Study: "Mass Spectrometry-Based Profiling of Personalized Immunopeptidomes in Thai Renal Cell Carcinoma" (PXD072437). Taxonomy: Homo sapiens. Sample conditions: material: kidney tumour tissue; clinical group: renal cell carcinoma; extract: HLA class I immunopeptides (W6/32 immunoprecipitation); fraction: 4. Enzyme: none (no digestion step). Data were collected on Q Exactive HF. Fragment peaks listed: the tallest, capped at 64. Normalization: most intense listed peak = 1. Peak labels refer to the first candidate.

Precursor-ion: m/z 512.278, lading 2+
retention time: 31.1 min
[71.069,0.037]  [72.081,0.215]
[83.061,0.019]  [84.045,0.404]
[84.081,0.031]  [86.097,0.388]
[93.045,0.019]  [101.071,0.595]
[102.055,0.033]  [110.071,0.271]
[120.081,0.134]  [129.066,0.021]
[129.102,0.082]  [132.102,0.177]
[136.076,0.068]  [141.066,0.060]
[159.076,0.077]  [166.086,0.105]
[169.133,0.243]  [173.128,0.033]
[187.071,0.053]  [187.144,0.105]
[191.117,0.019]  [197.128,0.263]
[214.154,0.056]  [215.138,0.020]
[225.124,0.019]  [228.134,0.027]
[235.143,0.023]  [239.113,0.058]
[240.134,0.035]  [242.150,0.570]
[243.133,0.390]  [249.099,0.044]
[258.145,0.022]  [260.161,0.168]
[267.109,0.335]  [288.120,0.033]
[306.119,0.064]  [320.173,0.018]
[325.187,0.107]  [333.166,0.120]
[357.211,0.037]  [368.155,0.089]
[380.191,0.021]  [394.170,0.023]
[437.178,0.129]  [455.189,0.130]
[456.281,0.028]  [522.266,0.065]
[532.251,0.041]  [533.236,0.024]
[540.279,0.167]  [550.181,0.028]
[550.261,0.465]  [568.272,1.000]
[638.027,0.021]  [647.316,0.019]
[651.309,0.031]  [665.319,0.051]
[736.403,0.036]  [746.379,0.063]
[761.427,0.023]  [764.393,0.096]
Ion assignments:
y1 +L 132.102
y2 +Q 260.161
y4 +PV 456.281
b2 +HE 267.109
b3 +T 368.155
b4 +S 455.189
b5 +L 568.272
b6 +P 665.319
b6++ 333.166
b7 +V 764.393
y2-H2O 242.150
y2-NH3 243.133
b2-H2O 249.099
b4-H2O 437.178
b5-H2O 550.261
b6-H2O 647.316
b7-H2O 746.379
a2 239.113
a5 540.279
a7 736.403
internal PV-CO 169.133
internal PV 197.128
internal VQ 228.134
internal PVQ 325.187
V immonium 72.081
E-H2O immonium 84.045
L/I immonium 86.097
Q immonium 101.071
E immonium 102.055
H immonium 110.071
Ranking:
1) HETSLPVQL 0.99
PTMs: none; Calculated mass: 1022.5397 Da; Backbone bonds with an ion: 7 of 8; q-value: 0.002; Measured neutral mass: 1022.541 Da; Residues whose order the peaks leave open: H1-E2